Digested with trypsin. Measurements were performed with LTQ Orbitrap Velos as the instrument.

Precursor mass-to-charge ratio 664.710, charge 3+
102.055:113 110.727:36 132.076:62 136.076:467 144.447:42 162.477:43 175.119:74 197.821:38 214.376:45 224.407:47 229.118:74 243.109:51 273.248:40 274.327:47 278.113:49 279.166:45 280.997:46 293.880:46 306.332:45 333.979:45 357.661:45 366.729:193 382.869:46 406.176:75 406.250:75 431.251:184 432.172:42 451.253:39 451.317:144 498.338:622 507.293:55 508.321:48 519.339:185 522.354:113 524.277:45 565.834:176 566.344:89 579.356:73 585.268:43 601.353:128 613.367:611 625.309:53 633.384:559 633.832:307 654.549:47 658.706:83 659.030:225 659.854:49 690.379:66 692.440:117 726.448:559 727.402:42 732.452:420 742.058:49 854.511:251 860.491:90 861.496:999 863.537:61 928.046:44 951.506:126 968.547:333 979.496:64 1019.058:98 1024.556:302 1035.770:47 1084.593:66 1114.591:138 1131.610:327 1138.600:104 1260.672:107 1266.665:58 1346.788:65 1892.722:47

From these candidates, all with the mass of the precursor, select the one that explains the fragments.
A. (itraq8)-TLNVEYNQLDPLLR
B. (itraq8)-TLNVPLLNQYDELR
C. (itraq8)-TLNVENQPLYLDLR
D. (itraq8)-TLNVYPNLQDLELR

A fits best. Matched ions (b and y): 14 for A, 5 for B, 7 for C and 5 for D.

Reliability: very strong, 99%
Peak assignments:
102.055 → E immonium
136.076 → Y immonium
175.119 → y1+
229.118 → internal-VE
243.109 → internal-NQ
278.113 → internal-YN
498.338 → y4+
519.339 → b2+
613.367 → y5+
633.384 → b3+
658.706 → precursor-H2O+++
659.030 → precursor-NH3+++
726.448 → y6+
732.452 → b4+
854.511 → y7+
861.496 → b5+
968.547 → y8+
1024.556 → b6+
1114.591 → y9-NH3+
1131.610 → y9+
1138.600 → b7+
1266.665 → b8+